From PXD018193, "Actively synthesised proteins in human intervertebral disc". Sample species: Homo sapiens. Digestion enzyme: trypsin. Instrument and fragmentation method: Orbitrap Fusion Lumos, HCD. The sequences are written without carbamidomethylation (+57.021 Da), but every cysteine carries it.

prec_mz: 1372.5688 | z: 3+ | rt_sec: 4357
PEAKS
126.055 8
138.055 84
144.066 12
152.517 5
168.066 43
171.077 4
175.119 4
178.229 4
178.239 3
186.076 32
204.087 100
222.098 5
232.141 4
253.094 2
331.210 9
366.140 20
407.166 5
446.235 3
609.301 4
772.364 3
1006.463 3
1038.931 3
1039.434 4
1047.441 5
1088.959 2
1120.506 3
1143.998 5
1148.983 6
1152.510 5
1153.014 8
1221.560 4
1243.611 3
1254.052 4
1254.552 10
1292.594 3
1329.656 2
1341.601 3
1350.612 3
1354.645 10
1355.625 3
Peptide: LPHDCFQNATNSFYYDVGR, glycosylated (about 1810 Da of glycan, composition uncertain), taking the precursor as the M+2 isotope peak, probability 0.90
Measured neutral mass: 4114.685 Da
Peak assignments:
mz,ion
138.055,ox HexNAc fragment
144.066,ox HexNAc fragment
168.066,ox HexNAc-2H2O
175.119,y1
186.076,ox HexNAc-H2O
204.087,ox HexNAc
232.141,y2
253.094,HD internal
331.210,y3
366.140,ox HexHexNAc
446.235,y4
609.301,y5
772.364,y6
1006.463,y8
1038.931,y17-NH3 2+
1039.434,y17-NH3 2+ isotope
1047.441,y17 2+
1120.506,y9
1152.510,Y0 2+
1153.014,Y0 2+ isotope
1221.560,y10
1254.052,Y1 2+
1254.552,Y1 2+ isotope
1292.594,y11